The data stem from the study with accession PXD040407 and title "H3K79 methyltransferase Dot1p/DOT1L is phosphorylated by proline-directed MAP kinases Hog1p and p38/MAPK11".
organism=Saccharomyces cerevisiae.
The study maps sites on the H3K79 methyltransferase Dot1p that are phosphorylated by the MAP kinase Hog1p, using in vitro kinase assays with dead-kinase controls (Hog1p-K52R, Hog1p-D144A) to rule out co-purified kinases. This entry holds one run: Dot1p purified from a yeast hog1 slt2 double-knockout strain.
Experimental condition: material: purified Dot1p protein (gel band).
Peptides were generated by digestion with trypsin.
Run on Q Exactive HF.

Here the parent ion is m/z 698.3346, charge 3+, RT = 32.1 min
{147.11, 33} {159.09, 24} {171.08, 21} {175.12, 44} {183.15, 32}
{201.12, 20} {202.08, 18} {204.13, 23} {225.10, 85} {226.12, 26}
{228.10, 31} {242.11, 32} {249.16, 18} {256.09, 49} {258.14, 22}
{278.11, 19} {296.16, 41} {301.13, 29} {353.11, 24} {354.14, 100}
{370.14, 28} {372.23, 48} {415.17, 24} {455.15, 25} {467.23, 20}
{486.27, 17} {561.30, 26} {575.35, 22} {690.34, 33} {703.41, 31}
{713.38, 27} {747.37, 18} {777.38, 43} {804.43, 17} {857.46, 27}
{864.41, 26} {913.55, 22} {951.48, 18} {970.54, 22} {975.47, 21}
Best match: (+26.02)-DNNFLSNEYLDQKNPQK - 0.35; alternatively something else - 0.65
Assignments:
b2+ 256.09
y3+ 372.23
y1+ 147.11
a2+ 228.10
b3+ 370.14
y7+ 857.46
b3-NH3+ 353.11
y2-NH3+ 258.14
y8+ 970.54
y4+ 486.27